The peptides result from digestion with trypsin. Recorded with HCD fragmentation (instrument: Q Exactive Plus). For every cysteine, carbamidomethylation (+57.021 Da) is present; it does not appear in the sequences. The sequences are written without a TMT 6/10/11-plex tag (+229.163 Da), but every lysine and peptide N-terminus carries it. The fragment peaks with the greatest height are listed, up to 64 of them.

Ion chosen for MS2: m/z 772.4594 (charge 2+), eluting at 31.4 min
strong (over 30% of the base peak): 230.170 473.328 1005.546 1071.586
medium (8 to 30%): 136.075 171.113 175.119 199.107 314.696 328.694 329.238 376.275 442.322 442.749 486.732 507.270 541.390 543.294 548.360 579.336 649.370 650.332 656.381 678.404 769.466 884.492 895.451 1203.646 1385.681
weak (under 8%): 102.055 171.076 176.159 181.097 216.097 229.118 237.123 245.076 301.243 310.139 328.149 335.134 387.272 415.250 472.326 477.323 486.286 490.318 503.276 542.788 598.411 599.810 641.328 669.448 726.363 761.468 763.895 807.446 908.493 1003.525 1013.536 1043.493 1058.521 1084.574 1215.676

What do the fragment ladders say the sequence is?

The 2+ precursor ion, m/z 772.4594, has neutral mass 1542.904 Da.

y ladder, read from the C-terminal end, beginning with water plus a proton (19.018):
y1 376.275: +357.257 = K(+229.16)
y2 473.328: +97.053 = P
y 1003.525: +530.197 = an open gap
y 1215.676: +212.151 = possibly L/I + V
Remainder from the last y ion to MH+: 328.24 = V with the terminal +229.16

The b ions, taken from the N-terminus, build up from a proton (1.007):
b1 329.238: +328.231 = V with the terminal +229.16
b2 442.322: +113.084 = L/I
b3 541.390: +99.068 = V
b4 598.411: +57.021 = G
b5 669.448: +71.037 = A
b 1071.586: +402.138 = an open gap
Delta (MH+ - H2O - last b): 454.31 = possibly K(+229.16) + P

These steps get as far as VLVGA<gap 402.138>PK, leaving the gaps open. L is written for L/I.

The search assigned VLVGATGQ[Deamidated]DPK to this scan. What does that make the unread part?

402.138 Da is TGQ[Deamidated]D, whose residues add up to 402.139.
The whole peptide comes to 1542.902 Da, against 1542.904 measured.

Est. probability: 95%
What each peak is:
mz,ion
230.170,whole tag
301.243,a1
329.238,b1
376.275,y1
442.322,b2
473.328,y2
541.390,b3
598.411,b4
669.448,b5
1003.525,y8
1071.586,b9
1084.574,y9-H2O
1215.676,y10